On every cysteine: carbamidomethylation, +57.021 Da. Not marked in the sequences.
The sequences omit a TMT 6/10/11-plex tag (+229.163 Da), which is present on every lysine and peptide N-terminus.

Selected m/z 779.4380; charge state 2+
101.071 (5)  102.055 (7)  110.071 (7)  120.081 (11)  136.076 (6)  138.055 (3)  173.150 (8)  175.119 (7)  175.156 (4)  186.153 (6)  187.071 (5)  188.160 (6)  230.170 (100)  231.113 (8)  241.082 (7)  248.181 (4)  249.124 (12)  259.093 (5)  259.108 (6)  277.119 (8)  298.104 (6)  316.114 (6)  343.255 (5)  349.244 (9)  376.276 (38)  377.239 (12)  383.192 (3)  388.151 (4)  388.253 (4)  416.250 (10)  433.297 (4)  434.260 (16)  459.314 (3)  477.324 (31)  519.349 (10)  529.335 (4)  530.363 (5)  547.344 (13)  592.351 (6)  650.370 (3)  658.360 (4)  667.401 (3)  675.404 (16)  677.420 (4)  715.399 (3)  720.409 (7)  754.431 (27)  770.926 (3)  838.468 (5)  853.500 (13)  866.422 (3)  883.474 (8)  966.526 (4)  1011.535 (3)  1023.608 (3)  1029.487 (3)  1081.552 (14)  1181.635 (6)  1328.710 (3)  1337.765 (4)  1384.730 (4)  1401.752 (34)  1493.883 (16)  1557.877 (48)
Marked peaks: 230.17 cleaved tag, 1557.88 prec, 376.28 y1, 477.32 y2, 675.40 b4, 434.26 b2, 1081.55 b7, 547.34 b3, 377.24 b1, 120.08 imm F, 416.25 b2-H2O, 519.35 a3, 349.24 a1, 883.47 y5, 720.41 y4, 1181.64 y8, 592.35 y3, 136.08 imm Y, 101.07 imm Q, 838.47 b5, 966.53 b6, 529.34 b3-H2O, 770.93 prec-NH3²⁺, 1011.54 y6, 459.31 y2-H2O
Top hit: FGLQYQDTK
Confidence: confident
Modified residues: only the fixed ones; Elemental formula: C66[13C]8H114N14[15N]2O20; Mass error: +0.6 ppm; Matched intensity: 59%; Cleavages seen: 8 of 8; From protein: Moesin (MSN, P26038); Protein's organism: Homo sapiens; Cleavage: one end was not made by the enzyme; Stretches of unproven order: none

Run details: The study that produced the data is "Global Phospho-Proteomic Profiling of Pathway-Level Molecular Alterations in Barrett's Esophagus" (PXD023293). Origin (species): Homo sapiens. Conditions of this sample: material: esophageal biopsy; multiplexed: Barrett's esophagus, paired adjacent normal and non-Barrett's control biopsies. Protease used: trypsin. These spectra were measured on Q Exactive HF-X. Note that fragments of known charge are reported as if singly charged.